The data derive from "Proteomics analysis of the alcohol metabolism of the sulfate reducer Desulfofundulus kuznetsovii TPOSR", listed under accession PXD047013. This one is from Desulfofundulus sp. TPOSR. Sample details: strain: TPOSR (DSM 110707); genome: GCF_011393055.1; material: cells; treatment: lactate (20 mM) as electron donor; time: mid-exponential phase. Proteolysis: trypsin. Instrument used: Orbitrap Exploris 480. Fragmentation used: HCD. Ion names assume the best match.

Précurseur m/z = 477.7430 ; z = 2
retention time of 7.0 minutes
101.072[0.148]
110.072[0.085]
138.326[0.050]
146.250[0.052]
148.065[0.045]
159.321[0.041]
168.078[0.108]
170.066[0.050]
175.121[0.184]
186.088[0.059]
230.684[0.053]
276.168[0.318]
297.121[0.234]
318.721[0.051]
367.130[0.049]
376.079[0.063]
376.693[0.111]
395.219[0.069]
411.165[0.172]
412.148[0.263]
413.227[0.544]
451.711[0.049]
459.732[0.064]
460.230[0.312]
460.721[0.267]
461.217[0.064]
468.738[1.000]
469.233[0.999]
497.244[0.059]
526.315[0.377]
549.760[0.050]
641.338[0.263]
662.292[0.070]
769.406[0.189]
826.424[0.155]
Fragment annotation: y1+ = 175.121 | y2+ = 276.168 | y3+ = 413.227 | y4+ = 526.315 | y5+ = 641.338 | y6+ = 769.406 | y7+ = 826.424 | b2+ = 186.088 | y3-H2O+ = 395.219 | y6-NH3++ = 376.693 | b2-H2O+ = 168.078 | b3-NH3+ = 297.121 | b4-H2O+ = 411.165 | b4-NH3+ = 412.148 | b6-NH3+ = 662.292 | a1+ = 101.072 | precursor-H2O++ = 468.738 | precursor-NH3++ = 469.233 | imm. H = 110.072
ID: QGQDIHTR [99%]
Formula: C38H63N15O14
Calculated mass: 953.4679 Da
Precursor mass error: +3.7 ppm
Bonds covered: 7 of 7
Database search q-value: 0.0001
Order not shown by the fragments: none